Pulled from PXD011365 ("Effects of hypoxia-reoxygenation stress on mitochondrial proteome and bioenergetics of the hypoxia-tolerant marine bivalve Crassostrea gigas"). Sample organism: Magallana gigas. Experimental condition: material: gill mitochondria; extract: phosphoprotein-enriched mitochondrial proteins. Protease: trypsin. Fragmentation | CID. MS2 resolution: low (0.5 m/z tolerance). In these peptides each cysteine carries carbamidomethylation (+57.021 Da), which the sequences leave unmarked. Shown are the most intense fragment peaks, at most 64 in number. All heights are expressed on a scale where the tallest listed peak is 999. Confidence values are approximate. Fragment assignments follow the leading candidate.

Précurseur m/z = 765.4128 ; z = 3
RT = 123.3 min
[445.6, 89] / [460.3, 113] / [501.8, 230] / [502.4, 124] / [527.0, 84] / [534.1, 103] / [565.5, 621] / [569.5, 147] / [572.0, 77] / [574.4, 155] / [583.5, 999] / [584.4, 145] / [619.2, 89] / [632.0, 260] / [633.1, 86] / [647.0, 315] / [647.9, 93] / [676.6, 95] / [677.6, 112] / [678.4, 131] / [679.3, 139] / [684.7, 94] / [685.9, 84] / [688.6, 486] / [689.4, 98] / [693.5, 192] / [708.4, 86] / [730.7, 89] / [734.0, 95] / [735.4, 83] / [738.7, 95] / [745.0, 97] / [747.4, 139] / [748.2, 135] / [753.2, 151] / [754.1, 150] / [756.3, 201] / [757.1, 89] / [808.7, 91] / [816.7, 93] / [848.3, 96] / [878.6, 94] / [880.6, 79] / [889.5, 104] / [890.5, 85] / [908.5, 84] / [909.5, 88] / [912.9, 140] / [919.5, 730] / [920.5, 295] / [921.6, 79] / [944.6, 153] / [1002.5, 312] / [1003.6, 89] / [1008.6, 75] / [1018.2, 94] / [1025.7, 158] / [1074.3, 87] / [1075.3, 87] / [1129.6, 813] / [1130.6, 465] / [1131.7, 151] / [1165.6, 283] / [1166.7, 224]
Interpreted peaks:
| m/z | ion |
|---|---|
| 919.5 | y8 |
| 1129.6 | y10 +PI |
| 565.5 | y10(2+) |
| 647.0 | y11(2+) +Y |
| 753.2 | y13(2+) +VL |
| 889.5 | b9 |
| 1002.5 | b10 +L |
| 501.8 | b10(2+) |
| 1165.6 | b11 +Y |
| 583.5 | b11(2+) |
| 632.0 | b12(2+) +P |
| 688.6 | b13(2+) +I |
| 1008.6 | b19-H2O(2+) |
| 920.5 | y8 13C |
| 1003.6 | b10 13C |
| 1130.6 | y10 13C |
| 1166.7 | b11 13C |
Candidates, best first:
- SLGHVQPAVLYPIPDFDALNK - high, 90%
Elemental formula: C107H164N26O30 | Explained intensity: 56% | Cleavages seen: 6 of 20 | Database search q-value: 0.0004